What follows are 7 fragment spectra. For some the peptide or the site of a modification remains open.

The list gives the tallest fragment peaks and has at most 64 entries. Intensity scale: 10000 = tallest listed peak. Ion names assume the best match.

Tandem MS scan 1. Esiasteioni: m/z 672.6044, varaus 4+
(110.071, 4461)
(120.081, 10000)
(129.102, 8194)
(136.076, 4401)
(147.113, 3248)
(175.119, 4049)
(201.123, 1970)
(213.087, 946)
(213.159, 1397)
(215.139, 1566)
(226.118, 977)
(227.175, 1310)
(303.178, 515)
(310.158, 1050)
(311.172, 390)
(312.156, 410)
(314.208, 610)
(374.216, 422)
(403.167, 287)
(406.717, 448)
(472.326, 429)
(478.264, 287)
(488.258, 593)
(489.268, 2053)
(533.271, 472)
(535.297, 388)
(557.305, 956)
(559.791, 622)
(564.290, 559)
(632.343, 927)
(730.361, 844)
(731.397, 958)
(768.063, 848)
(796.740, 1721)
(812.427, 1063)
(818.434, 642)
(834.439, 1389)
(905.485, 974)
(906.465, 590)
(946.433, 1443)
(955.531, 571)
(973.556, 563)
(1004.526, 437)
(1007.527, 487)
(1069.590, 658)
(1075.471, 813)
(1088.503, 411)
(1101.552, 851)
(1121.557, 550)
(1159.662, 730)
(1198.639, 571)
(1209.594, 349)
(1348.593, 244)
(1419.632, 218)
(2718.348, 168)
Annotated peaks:
- 175.119: y1
- 796.740: y21+++
- 946.433: y8
- 227.175: b2
- 905.485: b17-NH3++
- 730.361: y6
- 1075.471: y9
- 488.258: y4
- 303.178: y2
- 374.216: y3
- 1348.593: y11
- 1419.632: y12
Best candidate: ILAN(deam)EKVITVLAAC(cam)LESENQNAQR as its M+2 isotope
Conf.: 0.80
Other contenders: ILANEKVITVLAAC(cam)LESENQNAQR as its M+3 isotope 0.10

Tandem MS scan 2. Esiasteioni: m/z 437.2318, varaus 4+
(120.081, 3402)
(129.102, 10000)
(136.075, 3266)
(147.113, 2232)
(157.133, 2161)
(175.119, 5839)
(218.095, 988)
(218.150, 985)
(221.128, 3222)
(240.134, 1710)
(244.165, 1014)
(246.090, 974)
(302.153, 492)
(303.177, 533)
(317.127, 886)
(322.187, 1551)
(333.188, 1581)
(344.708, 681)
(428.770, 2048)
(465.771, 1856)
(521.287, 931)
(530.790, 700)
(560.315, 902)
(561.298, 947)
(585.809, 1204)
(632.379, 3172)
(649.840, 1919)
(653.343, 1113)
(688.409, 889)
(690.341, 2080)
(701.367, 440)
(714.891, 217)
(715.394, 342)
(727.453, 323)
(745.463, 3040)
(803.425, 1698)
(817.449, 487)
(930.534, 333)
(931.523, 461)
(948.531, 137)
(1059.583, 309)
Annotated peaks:
- 175.119: y1
- 649.840: y10-NH3++
- 465.771: y7++
- 585.809: y9-NH3++
- 218.095: a2
- 246.090: b2
- 521.287: y8-H2O++
- 560.315: y4
- 688.409: y5
- 317.127: b3
- 344.708: y5++
- 303.177: y2
- 817.449: y6
- 715.394: y11++ M+1
- 930.534: y7
- 1059.583: y8
- 714.891: y11++
Best candidate: NMAIQQELEKEKQR as its M+1 isotope
Conf.: 0.99
Other contenders: none
Mods: none; Intensity explained: 29%; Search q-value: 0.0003; Order taken from the database: N1-M2, I4-Q6, E11-K12

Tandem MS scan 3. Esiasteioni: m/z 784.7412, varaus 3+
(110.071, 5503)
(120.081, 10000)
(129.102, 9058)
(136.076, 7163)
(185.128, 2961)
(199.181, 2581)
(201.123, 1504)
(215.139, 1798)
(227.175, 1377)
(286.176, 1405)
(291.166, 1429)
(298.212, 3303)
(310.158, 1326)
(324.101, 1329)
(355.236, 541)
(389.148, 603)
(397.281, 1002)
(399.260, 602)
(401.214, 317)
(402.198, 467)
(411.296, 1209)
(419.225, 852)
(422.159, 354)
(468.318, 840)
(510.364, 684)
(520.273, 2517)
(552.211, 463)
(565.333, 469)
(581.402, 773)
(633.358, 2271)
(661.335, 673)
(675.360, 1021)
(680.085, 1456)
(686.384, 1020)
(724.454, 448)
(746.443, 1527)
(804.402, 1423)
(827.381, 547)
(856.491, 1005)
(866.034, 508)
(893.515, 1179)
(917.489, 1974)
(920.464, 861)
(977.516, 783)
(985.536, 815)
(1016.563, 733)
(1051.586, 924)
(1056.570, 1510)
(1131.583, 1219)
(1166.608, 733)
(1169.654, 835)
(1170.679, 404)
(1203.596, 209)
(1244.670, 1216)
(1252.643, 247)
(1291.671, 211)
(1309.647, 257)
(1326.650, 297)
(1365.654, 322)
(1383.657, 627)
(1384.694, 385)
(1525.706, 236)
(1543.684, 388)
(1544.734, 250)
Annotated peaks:
- 120.081: imm. F
- 129.102: y1-H2O
- 298.212: b3
- 185.128: b2
- 520.273: y5
- 633.358: y6
- 746.443: y7
- 291.166: y3
- 1131.583: y21-H2O++
- 411.296: b4
- 893.515: y8
- 397.281: internal IIVA
- 1051.586: y10
- 419.225: y4
- 581.402: b6
- 1166.608: y11
- 510.364: b5
- 1383.657: y13
- 402.198: y4-NH3
- 1543.684: y14
- 1365.654: y13-H2O
- 401.214: y4-H2O
Best candidate: ALIIVAVQC(cam)GC(cam)DGTFLLTQSGK as its M+1 isotope
Conf.: 0.99
Other contenders: none
Mods: carbamidomethylation on C9 and carbamidomethylation on C11; Intensity explained: 48%; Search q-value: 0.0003; Order taken from the database: A1-L2, V7-Q8, G10-C11, G13-T14, S20-K22

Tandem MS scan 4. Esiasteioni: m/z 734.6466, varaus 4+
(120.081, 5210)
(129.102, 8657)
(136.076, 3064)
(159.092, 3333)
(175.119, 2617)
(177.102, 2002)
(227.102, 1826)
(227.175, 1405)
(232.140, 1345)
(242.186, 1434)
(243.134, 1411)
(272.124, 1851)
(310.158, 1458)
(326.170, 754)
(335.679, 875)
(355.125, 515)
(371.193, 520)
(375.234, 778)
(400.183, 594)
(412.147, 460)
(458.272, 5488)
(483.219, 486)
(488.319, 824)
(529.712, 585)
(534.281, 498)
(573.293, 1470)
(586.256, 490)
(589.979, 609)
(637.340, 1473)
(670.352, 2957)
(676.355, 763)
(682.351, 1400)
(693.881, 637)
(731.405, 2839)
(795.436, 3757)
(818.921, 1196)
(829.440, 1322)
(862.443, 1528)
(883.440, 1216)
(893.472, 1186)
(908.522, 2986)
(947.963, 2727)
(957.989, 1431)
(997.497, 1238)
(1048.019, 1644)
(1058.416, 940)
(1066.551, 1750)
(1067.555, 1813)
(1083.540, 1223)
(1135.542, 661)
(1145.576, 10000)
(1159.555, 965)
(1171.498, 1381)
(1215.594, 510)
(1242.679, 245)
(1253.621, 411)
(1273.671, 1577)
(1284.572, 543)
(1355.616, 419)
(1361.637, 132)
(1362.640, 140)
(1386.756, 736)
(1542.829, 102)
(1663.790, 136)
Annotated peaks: none
Best candidate: none found

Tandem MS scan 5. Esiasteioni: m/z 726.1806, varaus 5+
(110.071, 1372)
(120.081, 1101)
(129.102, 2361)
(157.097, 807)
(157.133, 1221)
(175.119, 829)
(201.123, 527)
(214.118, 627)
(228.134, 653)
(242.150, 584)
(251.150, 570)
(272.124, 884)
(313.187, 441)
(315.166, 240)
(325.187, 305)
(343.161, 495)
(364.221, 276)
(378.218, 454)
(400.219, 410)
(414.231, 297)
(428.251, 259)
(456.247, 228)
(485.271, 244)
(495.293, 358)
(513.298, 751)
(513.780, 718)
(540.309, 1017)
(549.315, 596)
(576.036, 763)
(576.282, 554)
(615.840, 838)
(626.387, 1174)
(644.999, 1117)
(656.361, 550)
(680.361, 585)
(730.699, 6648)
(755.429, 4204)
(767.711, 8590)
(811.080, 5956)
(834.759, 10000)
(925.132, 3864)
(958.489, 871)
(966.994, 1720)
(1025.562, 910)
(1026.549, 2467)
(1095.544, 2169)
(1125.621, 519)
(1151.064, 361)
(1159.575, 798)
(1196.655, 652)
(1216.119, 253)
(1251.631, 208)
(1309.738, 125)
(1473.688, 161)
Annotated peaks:
- 834.759: y24+++
- 730.699: y21+++
- 811.080: y23+++
- 755.429: b7
- 925.132: y27+++
- 1026.549: b10
- 129.102: a2
- 1095.544: y21++
- 966.994: y18++
- 110.071: imm. H
- 626.387: b6
- 644.999: y18+++
- 272.124: b3
- 958.489: y18-NH3++
- 615.840: y12++
- 175.119: y1
- 157.097: b2
- 1159.575: y22++
- 513.298: b5
- 513.780: b10++
- 228.134: internal VQ
- 1196.655: b12
- 680.361: y13++
- 242.150: internal LQ
- 1125.621: b11
- 343.161: internal N(deam)GVA
- 378.218: b7++
- 313.187: internal ALQ
- 400.219: b4
- 1151.064: y22-NH3++
- 495.293: b5-H2O
- 414.231: internal GDKL
- 1216.119: y23++
- 485.271: b9++
- 1251.631: y24++
- 1309.738: b13
Best candidate: VGDKLLEVN(deam)GVALQGAEHHEAVEALRGAGTAVQMR
Conf.: 0.95
Other contenders: none
Mods: deamidation on N9; Error: +0.9 ppm; Intensity explained: 75%; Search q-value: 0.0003; Order taken from the database: V1-G2, G15-E17, H18-V22, A24-M34

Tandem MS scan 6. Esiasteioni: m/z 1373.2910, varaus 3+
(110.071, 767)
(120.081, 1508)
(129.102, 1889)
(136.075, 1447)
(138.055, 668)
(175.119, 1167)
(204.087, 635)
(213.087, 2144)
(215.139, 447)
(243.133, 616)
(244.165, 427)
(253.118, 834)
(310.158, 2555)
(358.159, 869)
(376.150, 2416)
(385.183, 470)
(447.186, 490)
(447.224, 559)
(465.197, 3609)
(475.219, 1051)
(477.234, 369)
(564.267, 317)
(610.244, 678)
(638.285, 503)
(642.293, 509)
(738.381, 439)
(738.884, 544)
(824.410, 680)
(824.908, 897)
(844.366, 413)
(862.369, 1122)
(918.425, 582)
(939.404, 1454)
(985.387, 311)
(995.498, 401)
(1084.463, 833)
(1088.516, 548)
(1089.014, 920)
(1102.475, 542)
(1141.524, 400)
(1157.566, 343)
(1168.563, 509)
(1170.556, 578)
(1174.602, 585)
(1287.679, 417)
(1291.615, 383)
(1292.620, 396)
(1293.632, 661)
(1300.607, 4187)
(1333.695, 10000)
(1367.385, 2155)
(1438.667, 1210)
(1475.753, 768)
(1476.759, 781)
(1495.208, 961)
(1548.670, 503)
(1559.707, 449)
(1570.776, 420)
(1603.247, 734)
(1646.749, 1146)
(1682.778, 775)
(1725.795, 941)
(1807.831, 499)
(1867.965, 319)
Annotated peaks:
- 1300.607: y24++
- 120.081: imm. F
- 136.075: imm. Y
- 1438.667: y26++
- 175.119: y1
- 1646.749: y30++
- 1495.208: y27++
- 1725.795: y32++
- 1089.014: y21++
- 824.908: y15++
- 358.159: b3
- 1476.759: y13
- 1603.247: y29++
- 243.133: b2
- 1174.602: y10-NH3
- 1170.556: y22++
- 738.884: y13++
- 1559.707: y28++
- 215.139: a2
- 1287.679: y11-NH3
- 1291.615: y24-H2O++
- 477.234: internal SELF
Best candidate: LEDFYSASSELFEPYYGEGGIDGDGDITRPEN(deam)ISAFR
Conf.: 0.75
Other contenders: none

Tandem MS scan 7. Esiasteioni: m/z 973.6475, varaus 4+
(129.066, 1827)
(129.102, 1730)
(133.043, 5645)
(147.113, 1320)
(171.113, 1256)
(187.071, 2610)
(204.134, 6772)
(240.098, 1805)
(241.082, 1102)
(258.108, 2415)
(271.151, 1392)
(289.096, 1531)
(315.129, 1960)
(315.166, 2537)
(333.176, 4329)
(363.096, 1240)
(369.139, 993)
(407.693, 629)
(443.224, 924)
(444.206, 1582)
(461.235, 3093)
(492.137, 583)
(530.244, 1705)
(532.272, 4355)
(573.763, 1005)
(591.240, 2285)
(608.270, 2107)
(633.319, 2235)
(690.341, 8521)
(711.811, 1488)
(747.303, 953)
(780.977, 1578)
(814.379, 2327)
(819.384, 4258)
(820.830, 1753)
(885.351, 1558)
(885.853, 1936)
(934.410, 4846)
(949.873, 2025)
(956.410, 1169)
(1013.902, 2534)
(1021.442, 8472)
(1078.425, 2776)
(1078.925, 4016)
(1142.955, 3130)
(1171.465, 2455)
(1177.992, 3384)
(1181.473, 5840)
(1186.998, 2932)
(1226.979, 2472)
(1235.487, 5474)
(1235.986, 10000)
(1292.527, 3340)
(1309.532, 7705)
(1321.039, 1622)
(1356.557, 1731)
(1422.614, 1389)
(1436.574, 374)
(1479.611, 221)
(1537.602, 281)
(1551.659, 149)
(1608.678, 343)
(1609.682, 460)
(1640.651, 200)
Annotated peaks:
- 1235.986: b23++ M+1
- 690.341: y7
- 1021.442: y10
- 1309.532: y13
- 204.134: y2
- 1181.473: y11
- 133.043: imm. C(cam)
- 1235.487: b23++
- 934.410: y9
- 532.272: y5
- 333.176: y3
- 819.384: y8
- 1078.925: b20++ M+1
- 461.235: y4
- 1078.425: b20++
- 187.071: internal EG
- 315.166: y3-H2O
- 1013.902: b19++
- 1226.979: b23-NH3++
- 258.108: internal EQ
- 814.379: b8
- 591.240: y11++
- 633.319: y6
- 608.270: b13-H3PO4++
- 949.873: b18++
- 315.129: internal EQG
- 885.853: b17++ M+1
- 129.066: internal GA
- 240.098: internal EQ-H2O
- 820.830: b16++
- 129.102: y1-H2O
- 530.244: b11++
- 444.206: y4-NH3
- 780.977: b22+++
- 885.351: b17++
- 289.096: internal GAC(cam)
- 711.811: y14++
- 271.151: b2
- 1422.614: y14
- 147.113: y1
- 171.113: internal IG
- 363.096: internal C(cam)SD
- 573.763: b12++
- 747.303: b15-H2O++
- 443.224: y4-H2O
- 407.693: b8++
- 492.137: internal C(cam)SDE
- 1609.682: y16 M+1
- 1608.678: y16
- 1640.651: b16
- 1551.659: y15
Best candidate: NRKEGGGDSSASS(ph)PTEEEQEQGEIGAC(cam)SDEGTAQEGK
Conf.: 0.95
Other contenders: none
Mods: phosphorylation on S13 and carbamidomethylation on C27; Error: -1.3 ppm; Intensity explained: 86%; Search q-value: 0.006; Order taken from the database: N1-R2, K3-D8, S9-A11, S13-E16, G25-A26

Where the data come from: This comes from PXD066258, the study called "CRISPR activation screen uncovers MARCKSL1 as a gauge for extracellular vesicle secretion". Source species: Homo sapiens. The study asks how cells balance plasma membrane budding and late endosome fusion in extracellular vesicle release, following up a CRISPRa screen that identified MARCKSL1 as a regulator of CD63 surface display. These runs are gel bands from TurboID proximity biotinylation pull-downs used to find MARCKSL1 interaction partners in human cells. Digest: trypsin. Ions fragmented via HCD.